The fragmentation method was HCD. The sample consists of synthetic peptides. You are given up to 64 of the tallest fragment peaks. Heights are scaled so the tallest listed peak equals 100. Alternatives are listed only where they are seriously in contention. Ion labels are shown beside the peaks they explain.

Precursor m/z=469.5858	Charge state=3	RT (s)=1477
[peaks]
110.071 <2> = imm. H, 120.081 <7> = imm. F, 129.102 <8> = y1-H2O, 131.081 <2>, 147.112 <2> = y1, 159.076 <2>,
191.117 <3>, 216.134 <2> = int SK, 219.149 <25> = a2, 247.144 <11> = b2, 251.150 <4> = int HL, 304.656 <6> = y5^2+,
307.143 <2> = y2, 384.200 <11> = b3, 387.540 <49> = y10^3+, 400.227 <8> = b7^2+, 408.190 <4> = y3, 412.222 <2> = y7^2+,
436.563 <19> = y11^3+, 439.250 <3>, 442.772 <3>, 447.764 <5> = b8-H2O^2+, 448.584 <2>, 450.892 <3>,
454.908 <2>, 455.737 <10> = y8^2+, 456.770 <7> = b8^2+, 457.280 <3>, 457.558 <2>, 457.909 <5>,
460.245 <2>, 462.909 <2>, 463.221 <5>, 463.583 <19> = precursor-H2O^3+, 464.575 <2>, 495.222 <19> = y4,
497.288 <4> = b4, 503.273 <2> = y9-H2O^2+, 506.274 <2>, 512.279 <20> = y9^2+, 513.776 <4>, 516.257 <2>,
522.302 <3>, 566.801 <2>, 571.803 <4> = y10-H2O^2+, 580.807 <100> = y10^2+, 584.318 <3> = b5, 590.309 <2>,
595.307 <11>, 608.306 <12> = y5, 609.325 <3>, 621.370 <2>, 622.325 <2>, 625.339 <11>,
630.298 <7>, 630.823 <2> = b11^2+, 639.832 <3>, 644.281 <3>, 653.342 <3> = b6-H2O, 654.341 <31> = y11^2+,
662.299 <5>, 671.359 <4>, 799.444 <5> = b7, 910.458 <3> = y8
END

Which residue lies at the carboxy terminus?
It is lysine (K).

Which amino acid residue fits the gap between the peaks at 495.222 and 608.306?
Here the gap is 113.084, a match for leucine or isoleucine (L/I) with its residue mass of 113.084.

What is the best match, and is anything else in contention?
VFHLSSKLSTC[Carbamidomethyl]K
Confidence in the match: 99%